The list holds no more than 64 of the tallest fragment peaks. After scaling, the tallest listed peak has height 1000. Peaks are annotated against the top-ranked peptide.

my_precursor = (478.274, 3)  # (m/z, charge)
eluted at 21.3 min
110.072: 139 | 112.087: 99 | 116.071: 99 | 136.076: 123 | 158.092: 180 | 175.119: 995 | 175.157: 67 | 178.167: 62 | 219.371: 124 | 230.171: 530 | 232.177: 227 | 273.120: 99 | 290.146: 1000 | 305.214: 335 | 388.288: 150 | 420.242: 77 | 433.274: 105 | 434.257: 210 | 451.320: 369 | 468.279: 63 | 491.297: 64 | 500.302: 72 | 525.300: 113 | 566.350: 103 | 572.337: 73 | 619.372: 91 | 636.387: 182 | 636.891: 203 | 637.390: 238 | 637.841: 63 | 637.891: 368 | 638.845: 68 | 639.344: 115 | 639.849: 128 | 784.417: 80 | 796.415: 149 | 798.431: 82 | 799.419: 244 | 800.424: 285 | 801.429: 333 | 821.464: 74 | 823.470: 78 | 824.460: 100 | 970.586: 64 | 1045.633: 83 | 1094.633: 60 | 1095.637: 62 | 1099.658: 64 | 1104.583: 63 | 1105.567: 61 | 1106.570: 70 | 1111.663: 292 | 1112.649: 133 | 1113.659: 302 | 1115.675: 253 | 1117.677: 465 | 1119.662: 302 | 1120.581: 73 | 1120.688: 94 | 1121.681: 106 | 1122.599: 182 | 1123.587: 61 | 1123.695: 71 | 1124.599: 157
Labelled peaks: 175.119 -> y1; 290.146 -> y2; 468.279 -> b1; 525.300 -> b2; 572.337 -> b5++; 158.092 -> y1-NH3; 273.120 -> y2-NH3; 619.372 -> int. AK(+304.21)D; 112.087 -> Imm-R-NH3; 136.076 -> Imm-Y; 305.214 -> cleaved tag
Best candidate: (+304.21)-YGAK(+304.21)DDR [95%]
Modifications: a TMTpro tag on the N-terminus and a TMTpro tag on K4 | Theoretical neutral mass: 1431.7967 Da | Share of listed intensity explained: 28% | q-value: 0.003

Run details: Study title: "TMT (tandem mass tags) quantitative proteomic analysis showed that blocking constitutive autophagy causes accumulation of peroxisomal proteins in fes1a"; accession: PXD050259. organism=Arabidopsis thaliana. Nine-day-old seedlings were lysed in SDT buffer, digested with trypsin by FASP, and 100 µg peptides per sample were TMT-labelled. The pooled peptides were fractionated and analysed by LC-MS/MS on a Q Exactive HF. Recorded for this sample: material: seedlings; medium: MS solid medium. Peptides were produced with trypsin as the protease. Acquisition details: instrument Q Exactive HF, fragmentation HCD.